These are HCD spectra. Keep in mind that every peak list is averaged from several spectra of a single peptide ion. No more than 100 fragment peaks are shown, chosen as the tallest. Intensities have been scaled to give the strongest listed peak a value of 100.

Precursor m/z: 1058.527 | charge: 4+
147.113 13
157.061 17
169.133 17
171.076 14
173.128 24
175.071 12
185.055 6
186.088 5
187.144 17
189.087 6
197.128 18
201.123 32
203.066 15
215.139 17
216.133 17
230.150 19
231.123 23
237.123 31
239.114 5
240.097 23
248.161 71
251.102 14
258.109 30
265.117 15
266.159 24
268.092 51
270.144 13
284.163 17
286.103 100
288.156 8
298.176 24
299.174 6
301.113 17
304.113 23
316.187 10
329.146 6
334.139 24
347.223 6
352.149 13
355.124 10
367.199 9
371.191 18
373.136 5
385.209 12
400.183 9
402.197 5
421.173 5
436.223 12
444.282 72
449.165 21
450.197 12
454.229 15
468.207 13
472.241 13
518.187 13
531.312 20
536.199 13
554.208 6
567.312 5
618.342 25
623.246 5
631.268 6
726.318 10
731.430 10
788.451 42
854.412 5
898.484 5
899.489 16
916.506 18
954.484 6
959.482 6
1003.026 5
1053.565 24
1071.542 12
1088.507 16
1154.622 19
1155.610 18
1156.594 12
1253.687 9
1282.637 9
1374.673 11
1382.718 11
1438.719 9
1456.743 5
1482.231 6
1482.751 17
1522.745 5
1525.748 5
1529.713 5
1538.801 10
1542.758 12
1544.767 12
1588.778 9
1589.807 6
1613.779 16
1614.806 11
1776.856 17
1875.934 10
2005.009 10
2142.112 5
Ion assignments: 286.103 -> b3-H2O; 444.282 -> y4; 248.161 -> y2; 788.451 -> y8; 201.123 -> int(SL); 237.123 -> int(TY-CO); 618.342 -> y6; 334.139 -> int(STY-H2O); 298.176 -> int(PVT); 173.128 -> int(SL-CO); 266.159 -> y5^2; 1053.565 -> y10; 304.113 -> b3; 449.165 -> b4-H2O; 531.312 -> y5; 230.150 -> y2-H2O; 1154.622 -> y11; 371.191 -> int(SSPV); 197.128 -> int(PV); 916.506 -> y9; 1155.610 -> y11 13C; 216.133 -> int(SK); 284.163 -> int(SPV); 1776.856 -> y16; 215.139 -> int(TL); 187.144 -> int(TL-CO); 169.133 -> int(PV-CO); 899.489 -> y9-NH3; 1613.779 -> y15; 203.066 -> b2; 265.117 -> int(TY); 171.076 -> int(ST-H2O); 251.102 -> int(YS); 536.199 -> b5-H2O; 270.144 -> int(SLS-H2O); 147.113 -> y1; 352.149 -> int(STY); 175.071 -> a2; 1156.594 -> y11 13C2; 1542.758 -> y14; 436.223 -> int(HQGL); 385.209 -> int(LSSP); 1614.806 -> y15 13C; 1382.718 -> y13; 1875.934 -> y17; 731.430 -> y7; 316.187 -> int(TLT); 1253.687 -> y12; 1588.778 -> y28^2; 288.156 -> int(SLS); 554.208 -> b5; 185.055 -> b2-H2O; 189.087 -> int(ST); 347.223 -> y3; 299.174 -> int(QGL); 898.484 -> y9-H2O; 239.114 -> int(TH); 186.088 -> int(QG); 402.197 -> int(SKAD); 1525.748 -> y14-NH3
Candidate: DSTYSLSSTLTLSKADYEKHKVYAC[+57.0215]EVTHQGLSSPVTK, 0.99
PTMs: carbamidomethylation on C25
Calculated mass: 4230.0791 Da
Bonds covered: 21 of 37
Order not fixed by the main ion series: D1-S2, Y4-S5, L6-L10, T11-K21